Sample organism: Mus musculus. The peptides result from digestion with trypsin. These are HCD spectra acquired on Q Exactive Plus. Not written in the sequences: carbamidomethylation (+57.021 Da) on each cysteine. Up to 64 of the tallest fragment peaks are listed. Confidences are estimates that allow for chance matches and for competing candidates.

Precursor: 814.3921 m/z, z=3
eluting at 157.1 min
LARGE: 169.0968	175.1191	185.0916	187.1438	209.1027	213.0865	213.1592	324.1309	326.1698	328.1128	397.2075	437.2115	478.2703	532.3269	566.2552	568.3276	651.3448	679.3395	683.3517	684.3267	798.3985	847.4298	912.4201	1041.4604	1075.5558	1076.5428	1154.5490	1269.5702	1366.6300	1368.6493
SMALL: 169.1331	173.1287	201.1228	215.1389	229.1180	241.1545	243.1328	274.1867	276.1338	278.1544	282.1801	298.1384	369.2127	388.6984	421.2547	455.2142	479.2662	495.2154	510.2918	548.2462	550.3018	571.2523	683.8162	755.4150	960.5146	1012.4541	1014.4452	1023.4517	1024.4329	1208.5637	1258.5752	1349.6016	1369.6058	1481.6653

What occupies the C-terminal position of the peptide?
The residue is arginine (R).

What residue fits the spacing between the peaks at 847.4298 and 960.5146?
The gap is 113.0848, which matches leucine or isoleucine (L/I), residue mass 113.0841.

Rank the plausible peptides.
AHDLELPALDPDLENDDFFVR (0.99)

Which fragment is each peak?
int PA at 169.0968, y1 at 175.1191, int DP-CO at 185.0916, int DL-CO at 201.1228, b2 at 209.1027, int DP at 213.0865, int LE-CO at 215.1389, int DL at 229.1180, int LE at 243.1328, y2 at 274.1867, int LPA at 282.1801, b3 at 324.1309, int LDP at 326.1698, int DPD at 328.1128, b7^2+ at 388.6984, int PALD at 397.2075, y3 at 421.2547, b4 at 437.2115, int PDLE at 455.2142, int HDLE at 495.2154, b5-H2O at 548.2462, b5 at 566.2552, y4 at 568.3276, a6 at 651.3448, b6 at 679.3395, y5 at 683.3517, y11^2+ at 683.8162, b8 at 847.4298, y7 at 912.4201, b9 at 960.5146, y8-H2O at 1023.4517, y8-NH3 at 1024.4329, y8 at 1041.4604, y9 at 1154.5490, y10 at 1269.5702, y11-NH3 at 1349.6016, y11 at 1366.6300, y12 at 1481.6653